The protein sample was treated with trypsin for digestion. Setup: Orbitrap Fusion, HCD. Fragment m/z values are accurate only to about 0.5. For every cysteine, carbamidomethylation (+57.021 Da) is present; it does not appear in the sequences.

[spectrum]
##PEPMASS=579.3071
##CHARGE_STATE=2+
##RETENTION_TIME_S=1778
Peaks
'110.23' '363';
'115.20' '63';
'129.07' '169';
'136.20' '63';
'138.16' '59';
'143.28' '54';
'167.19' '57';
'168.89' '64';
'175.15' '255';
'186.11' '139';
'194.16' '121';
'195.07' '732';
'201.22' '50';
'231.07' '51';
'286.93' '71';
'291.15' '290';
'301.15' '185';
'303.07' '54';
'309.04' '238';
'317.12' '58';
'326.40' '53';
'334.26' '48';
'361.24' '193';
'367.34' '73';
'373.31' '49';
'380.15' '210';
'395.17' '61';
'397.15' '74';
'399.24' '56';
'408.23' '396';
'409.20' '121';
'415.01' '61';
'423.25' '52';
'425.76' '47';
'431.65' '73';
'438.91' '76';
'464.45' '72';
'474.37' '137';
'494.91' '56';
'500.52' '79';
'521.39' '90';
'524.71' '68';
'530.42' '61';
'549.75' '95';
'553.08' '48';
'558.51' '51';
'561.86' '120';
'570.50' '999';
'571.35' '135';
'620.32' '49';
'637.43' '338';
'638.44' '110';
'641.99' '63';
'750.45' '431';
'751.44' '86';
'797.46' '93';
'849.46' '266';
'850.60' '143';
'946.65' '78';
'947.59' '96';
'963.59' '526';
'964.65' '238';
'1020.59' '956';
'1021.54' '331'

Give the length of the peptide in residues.
It has 10 residues.

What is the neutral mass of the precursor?
Subtract 1.00728 from the m/z and multiply the result by 2: 1156.600 Da.

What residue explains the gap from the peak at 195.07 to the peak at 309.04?
Here the gap is 113.97, a match for asparagine (N) with its residue mass of 114.04.

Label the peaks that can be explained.
175.15,y1
361.24,y3
474.37,y4
637.43,y5
750.45,y6
849.46,y7
963.59,y8
1020.59,y9
195.07,b2
309.04,b3
408.23,b4
521.39,b5
797.46,b7
620.32,y5-NH3
291.15,b3-H2O
167.19,a2
380.15,a4
570.50,precursor-H2O++
136.20,imm Y
409.20,b4 isotope
638.44,y5 isotope
751.44,y6 isotope
850.60,y7 isotope
964.65,y8 isotope
1021.54,y9 isotope

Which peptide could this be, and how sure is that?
{"HGNVIYLGER": "99%"}

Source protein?
propionyl-CoA carboxylase (KEC54_16665, A0AAX3W9I0), residues 218 to 227 (other genes whose proteins hold it: 1).